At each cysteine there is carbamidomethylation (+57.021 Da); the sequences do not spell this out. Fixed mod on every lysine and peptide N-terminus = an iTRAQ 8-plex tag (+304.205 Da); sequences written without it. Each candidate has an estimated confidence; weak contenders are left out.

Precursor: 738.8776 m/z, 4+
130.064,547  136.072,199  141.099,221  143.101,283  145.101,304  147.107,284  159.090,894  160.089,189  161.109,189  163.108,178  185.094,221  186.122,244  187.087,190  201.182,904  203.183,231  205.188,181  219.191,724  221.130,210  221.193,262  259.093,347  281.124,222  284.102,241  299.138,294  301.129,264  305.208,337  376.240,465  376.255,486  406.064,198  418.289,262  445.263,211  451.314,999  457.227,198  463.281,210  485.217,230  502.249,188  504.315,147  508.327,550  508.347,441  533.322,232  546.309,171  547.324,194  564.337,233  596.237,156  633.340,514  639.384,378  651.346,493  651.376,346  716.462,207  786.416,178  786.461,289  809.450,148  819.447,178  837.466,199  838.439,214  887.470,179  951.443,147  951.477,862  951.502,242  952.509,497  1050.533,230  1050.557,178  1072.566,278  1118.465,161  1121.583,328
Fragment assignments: 451.31 [y1], 159.09 [imm. W], 951.48 [b6], 633.34 [b4-H2O], 376.26 [b1], 508.35 [y2], 639.38 [y3], 1121.58 [b8], 299.14 [internal PSN], 786.46 [y4], 1072.57 [y7], 564.34 [b3], 485.22 [internal PSNW], 281.12 [internal PSN-H2O], 445.26 [b2-H2O], 463.28 [b2], 1050.56 [b7], 546.31 [b3-H2O]
Top hit: ASTSWNVAPSNWQFGQTFMGK
Estimated probability: 99%
Formula: C120[13C]14H198N34[15N]2O37S; Calculated mass: 2951.4850 Da; Mass error: -1.2 ppm; Backbone bonds with an ion: 11 of 20; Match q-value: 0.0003; Protein: Expansin (Ahy_B02g060721, A0A445AJB7); Species: Arachis hypogaea; Precursor neutral mass: 2951.481 Da

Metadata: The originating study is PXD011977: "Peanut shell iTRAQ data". The sample was obtained from Arachis hypogaea. Recorded for this sample: run type: fraction series; material: shell; extract: high-pH reversed-phase peptide fraction; itraq channels: mixed treatment conditions. Proteolytic enzyme: trypsin. Tandem mass spectra were obtained on TripleTOF 5600.